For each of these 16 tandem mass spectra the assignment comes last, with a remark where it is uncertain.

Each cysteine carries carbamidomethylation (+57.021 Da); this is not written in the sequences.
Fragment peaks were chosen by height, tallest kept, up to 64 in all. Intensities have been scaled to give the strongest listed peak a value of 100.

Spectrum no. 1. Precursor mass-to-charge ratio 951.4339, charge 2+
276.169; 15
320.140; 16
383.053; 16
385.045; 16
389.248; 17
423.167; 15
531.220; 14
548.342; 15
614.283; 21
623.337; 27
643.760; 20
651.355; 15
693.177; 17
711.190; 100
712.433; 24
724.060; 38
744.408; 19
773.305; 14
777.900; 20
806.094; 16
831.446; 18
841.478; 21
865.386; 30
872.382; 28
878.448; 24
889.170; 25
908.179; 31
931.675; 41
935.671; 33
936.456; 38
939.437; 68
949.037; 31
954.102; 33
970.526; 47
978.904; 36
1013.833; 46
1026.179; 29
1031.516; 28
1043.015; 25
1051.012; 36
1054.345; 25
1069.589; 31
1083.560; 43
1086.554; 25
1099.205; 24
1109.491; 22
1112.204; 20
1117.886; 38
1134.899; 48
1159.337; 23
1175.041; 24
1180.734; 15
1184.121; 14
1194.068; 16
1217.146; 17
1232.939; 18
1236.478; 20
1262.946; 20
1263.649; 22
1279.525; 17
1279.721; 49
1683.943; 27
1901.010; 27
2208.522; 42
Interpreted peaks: no ion series assigned
Sequence: no peptide assigned
Observed mass: 1900.853 Da

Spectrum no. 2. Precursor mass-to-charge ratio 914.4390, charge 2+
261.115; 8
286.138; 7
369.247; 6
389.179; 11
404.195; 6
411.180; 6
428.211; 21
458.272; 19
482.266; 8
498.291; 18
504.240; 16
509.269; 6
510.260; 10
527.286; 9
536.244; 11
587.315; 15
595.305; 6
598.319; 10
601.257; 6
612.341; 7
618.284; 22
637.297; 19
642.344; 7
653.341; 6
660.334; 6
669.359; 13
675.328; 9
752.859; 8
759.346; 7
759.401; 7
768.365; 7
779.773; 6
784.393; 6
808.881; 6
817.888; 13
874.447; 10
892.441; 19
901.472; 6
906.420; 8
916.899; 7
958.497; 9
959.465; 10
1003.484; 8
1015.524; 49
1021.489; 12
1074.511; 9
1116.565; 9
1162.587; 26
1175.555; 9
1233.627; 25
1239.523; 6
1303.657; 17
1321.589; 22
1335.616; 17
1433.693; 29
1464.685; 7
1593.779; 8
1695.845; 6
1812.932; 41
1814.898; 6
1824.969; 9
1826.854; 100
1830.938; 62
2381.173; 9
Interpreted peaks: no ion series assigned
Sequence: no confident match
Observed mass: 1826.863 Da

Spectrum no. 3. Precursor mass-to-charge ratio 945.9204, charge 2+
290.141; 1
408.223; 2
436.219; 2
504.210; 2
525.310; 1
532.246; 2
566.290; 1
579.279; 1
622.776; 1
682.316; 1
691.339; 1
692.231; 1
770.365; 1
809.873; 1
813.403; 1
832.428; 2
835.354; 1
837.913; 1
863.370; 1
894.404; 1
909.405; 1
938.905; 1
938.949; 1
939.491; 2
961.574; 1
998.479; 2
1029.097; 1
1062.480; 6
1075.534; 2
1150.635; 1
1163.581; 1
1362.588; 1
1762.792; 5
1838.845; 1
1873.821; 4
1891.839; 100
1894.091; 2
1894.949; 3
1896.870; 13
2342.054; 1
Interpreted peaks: no ion series assigned
Sequence: unknown
Observed mass: 1889.826 Da

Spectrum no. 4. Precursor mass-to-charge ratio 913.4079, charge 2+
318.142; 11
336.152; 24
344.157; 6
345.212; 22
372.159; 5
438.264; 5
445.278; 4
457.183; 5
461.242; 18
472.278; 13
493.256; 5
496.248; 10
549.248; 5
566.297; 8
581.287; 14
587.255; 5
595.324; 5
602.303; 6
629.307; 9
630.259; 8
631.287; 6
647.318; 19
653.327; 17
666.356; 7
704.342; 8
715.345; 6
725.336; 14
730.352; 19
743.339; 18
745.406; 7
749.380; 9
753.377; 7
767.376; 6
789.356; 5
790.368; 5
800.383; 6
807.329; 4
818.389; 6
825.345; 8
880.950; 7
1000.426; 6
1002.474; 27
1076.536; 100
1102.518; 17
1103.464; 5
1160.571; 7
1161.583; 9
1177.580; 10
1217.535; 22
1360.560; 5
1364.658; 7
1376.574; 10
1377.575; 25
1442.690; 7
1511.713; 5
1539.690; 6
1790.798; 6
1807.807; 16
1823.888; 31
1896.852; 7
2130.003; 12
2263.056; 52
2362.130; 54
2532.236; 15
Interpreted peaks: no ion series assigned
Sequence: not identified
Observed mass: 1824.801 Da

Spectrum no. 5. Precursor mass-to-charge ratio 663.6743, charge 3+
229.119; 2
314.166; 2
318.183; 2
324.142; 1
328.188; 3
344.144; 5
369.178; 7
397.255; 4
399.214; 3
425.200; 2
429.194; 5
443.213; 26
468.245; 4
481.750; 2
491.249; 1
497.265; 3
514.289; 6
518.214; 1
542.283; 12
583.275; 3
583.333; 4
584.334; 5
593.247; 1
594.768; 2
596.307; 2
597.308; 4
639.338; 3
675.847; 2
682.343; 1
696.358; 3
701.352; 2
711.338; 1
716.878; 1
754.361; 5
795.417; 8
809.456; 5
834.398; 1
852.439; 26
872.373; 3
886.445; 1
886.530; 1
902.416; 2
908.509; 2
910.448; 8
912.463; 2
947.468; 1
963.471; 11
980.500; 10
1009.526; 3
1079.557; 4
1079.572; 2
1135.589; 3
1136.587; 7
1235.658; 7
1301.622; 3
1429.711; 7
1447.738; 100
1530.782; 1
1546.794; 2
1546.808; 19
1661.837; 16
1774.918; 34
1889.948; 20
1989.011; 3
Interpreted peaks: no ion series assigned
Sequence: none found
Observed mass: 1988.001 Da

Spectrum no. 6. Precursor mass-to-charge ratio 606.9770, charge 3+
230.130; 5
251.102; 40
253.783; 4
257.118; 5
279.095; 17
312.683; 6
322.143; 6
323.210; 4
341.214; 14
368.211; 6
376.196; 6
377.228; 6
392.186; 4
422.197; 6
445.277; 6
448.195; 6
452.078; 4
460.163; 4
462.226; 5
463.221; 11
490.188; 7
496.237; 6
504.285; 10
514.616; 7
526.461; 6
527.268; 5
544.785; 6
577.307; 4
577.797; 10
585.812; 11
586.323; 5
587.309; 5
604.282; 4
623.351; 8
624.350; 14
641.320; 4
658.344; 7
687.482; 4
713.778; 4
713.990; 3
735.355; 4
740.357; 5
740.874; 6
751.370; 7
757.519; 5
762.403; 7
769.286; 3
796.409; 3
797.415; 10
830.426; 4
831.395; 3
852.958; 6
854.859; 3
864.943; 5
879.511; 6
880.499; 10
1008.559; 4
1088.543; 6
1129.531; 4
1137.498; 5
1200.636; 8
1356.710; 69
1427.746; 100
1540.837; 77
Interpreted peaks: no ion series assigned
Sequence: unassigned
Observed mass: 1817.909 Da

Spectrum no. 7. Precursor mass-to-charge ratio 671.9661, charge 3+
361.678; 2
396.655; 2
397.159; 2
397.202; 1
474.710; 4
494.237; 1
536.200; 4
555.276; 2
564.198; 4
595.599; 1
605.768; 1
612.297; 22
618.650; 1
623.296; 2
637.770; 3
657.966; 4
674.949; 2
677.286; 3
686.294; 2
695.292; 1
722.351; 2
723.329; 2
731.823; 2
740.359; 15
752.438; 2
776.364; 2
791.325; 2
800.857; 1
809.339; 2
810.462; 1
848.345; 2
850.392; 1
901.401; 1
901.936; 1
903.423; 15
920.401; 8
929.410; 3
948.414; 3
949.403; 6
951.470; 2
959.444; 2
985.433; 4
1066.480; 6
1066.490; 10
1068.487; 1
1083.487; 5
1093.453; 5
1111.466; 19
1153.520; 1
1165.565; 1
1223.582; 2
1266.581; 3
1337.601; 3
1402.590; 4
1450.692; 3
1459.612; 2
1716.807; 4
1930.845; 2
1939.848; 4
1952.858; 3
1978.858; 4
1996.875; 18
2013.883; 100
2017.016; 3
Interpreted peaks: no ion series assigned
Sequence: none found
Observed mass: 2012.876 Da

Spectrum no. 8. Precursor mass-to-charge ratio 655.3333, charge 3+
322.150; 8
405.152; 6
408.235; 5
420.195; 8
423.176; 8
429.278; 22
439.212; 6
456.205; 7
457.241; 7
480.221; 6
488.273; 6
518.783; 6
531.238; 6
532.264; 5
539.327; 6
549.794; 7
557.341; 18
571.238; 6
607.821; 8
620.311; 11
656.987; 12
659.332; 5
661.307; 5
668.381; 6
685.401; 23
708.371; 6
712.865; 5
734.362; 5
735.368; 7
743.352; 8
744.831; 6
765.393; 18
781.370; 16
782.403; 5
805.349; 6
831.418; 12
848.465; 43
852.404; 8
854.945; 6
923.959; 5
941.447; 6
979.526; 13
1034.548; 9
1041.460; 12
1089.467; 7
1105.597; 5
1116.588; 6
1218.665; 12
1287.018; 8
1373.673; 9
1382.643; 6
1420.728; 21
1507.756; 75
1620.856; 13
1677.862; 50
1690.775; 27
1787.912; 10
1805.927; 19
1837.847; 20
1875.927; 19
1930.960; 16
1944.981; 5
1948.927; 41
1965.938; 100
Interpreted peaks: no ion series assigned
Sequence: no confident match
Observed mass: 1962.978 Da

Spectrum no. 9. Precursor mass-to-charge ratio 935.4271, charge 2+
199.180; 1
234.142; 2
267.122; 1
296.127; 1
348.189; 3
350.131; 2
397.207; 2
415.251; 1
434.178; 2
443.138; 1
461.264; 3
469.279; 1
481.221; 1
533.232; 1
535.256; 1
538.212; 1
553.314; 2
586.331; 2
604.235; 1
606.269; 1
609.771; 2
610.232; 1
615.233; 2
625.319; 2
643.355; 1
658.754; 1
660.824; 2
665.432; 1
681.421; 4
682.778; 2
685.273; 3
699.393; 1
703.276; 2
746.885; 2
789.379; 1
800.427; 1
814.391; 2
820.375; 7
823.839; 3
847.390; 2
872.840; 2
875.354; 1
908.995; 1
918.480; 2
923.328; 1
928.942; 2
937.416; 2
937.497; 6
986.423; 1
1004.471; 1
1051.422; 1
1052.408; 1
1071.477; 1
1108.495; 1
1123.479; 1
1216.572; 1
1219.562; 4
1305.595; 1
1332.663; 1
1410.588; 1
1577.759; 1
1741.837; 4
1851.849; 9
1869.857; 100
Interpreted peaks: no ion series assigned
Sequence: none found
Observed mass: 1868.840 Da

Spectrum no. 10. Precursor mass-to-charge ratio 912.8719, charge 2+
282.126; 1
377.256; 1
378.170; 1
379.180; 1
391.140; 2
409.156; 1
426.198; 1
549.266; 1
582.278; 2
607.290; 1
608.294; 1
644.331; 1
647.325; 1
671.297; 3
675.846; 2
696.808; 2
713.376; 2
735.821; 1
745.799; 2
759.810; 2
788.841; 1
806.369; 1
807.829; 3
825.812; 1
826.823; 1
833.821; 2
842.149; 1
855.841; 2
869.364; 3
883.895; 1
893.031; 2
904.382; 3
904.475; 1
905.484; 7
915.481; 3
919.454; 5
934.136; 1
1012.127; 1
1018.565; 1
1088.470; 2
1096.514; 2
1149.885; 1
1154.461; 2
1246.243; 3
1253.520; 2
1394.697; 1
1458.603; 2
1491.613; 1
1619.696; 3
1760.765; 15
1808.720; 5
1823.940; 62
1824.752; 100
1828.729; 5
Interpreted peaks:
- precursor, 1824.752
- b5, 671.297
- y10, 1253.520
- b12++, 759.810
- y9, 1154.461
- y12++, 788.841
Sequence: M(+15.99)TWHVHCFTCAACK (0.90)
Elemental formula: C77H113N23O21S4
Observed mass: 1823.729 Da

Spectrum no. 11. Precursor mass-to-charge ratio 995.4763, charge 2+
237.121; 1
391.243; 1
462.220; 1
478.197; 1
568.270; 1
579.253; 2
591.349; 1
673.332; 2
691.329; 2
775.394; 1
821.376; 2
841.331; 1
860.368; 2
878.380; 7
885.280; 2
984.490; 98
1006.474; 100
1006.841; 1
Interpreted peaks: no ion series assigned
Sequence: no confident match
Observed mass: 1988.938 Da

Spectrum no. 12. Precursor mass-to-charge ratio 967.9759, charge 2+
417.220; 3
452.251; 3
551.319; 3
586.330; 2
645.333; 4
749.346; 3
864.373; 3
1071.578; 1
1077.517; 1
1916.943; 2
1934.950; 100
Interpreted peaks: no ion series assigned
Sequence: no reliable match
Observed mass: 1933.937 Da

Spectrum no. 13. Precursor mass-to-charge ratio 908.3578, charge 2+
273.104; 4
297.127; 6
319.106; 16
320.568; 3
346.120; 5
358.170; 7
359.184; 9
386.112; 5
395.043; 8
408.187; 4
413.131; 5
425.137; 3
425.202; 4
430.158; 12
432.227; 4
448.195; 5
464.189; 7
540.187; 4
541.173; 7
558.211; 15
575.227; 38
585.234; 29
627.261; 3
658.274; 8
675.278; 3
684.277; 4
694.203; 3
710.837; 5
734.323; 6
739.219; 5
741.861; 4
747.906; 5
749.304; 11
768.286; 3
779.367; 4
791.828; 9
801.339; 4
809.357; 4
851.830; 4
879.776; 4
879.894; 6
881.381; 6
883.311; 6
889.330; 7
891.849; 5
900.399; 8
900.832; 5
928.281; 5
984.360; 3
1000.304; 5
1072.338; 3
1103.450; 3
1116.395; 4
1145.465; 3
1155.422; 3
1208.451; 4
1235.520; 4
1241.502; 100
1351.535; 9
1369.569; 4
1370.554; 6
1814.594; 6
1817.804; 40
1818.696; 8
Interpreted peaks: no ion series assigned
Sequence: unidentified
Observed mass: 1814.701 Da

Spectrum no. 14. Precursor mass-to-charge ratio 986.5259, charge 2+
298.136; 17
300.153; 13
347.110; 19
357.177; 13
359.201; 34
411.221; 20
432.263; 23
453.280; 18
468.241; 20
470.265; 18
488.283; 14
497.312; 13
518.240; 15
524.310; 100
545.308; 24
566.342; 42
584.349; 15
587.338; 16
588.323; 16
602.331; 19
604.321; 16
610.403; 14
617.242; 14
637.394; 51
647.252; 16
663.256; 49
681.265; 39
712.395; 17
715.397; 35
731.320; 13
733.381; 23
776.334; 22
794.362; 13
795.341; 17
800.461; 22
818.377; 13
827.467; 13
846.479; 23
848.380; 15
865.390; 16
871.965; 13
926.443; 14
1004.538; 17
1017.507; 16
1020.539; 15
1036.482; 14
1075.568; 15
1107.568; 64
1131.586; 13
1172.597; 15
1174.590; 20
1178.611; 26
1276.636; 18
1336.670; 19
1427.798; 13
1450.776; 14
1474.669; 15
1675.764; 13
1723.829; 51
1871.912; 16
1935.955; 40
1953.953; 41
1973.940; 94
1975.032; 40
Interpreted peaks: no ion series assigned
Sequence: no peptide assigned
Observed mass: 1971.037 Da

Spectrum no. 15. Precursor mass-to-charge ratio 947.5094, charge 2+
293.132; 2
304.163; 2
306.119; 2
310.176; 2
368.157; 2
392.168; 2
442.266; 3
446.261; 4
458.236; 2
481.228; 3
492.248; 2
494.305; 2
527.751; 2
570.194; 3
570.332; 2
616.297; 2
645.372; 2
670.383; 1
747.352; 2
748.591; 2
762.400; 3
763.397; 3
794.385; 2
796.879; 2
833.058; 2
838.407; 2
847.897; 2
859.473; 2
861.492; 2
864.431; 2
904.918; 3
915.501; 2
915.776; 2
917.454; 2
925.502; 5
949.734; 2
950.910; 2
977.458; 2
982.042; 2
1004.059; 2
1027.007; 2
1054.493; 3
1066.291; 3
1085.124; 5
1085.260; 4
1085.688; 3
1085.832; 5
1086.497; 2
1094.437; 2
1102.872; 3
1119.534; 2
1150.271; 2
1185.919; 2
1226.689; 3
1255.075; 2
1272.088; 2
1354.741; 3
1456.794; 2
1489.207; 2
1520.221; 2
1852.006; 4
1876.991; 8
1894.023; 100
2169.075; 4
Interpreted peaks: no ion series assigned
Sequence: unidentified
Observed mass: 1893.004 Da

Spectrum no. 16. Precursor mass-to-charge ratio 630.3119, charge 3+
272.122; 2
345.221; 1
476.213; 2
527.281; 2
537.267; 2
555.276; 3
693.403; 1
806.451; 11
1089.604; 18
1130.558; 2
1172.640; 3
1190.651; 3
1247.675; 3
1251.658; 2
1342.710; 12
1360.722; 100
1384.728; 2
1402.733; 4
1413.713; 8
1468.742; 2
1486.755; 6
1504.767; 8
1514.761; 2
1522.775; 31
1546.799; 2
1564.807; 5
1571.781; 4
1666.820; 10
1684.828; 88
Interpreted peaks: no ion series assigned
Sequence: no reliable match
Observed mass: 1887.914 Da

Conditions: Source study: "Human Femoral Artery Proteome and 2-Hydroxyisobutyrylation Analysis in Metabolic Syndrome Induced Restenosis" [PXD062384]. Taxonomy: Homo sapiens. The protease here was trypsin. MS instrument: timsTOF Pro. Charge deconvolution was applied to those fragments whose charge was readable.